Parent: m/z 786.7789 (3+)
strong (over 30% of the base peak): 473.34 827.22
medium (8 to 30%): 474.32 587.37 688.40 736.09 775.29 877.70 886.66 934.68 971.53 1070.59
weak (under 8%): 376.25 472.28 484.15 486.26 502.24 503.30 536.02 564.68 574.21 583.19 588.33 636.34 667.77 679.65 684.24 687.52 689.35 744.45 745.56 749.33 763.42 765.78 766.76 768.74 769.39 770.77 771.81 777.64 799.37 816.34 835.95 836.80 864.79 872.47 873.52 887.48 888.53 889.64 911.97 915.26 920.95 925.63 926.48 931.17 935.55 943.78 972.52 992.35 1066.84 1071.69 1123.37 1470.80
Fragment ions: y1 at 376.25, y2 at 473.34, y3 at 587.37, y4 at 688.40, y6 at 888.53, b6 at 744.45, b7 at 872.47, b8 at 971.53, b9 at 1070.59, b9++ at 536.02, b13 at 1470.80, b13++ at 736.09, b15++ at 835.95, b16++ at 886.66, y5-H2O at 769.39, b15-H2O++ at 827.22, b16-H2O++ at 877.70, b17-H2O++ at 934.68, y2 isotope at 474.32, y3 isotope at 588.33, y4 isotope at 689.35, b6 isotope at 745.56, b7 isotope at 873.52, y6 isotope at 889.64, b8 isotope at 972.52, b9 isotope at 1071.69
Proposed peptide: [TMT6plex]-TATAGIQVVGDDLTVTNPK[TMT6plex] (prob. 99%)
Molecular formula: C97[13C]8H178N24[15N]2O34; Calculated mass: 2357.3208 Da; Peptide ends: one end was not made by the enzyme; Residues whose order the peaks leave open: T1-I6, G10-L13, T14-V15

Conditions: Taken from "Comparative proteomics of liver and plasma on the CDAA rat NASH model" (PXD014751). Species sampled: Rattus norvegicus. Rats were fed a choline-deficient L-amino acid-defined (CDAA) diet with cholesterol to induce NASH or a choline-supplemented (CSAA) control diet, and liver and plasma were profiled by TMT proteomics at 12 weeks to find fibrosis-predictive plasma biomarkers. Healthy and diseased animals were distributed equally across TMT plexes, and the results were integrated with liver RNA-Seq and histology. Protease for the digest: trypsin. The instrument was Orbitrap Fusion Lumos, and the fragmentation method was CID. Low-resolution MS/MS; allow 0.5 m/z on fragment masses.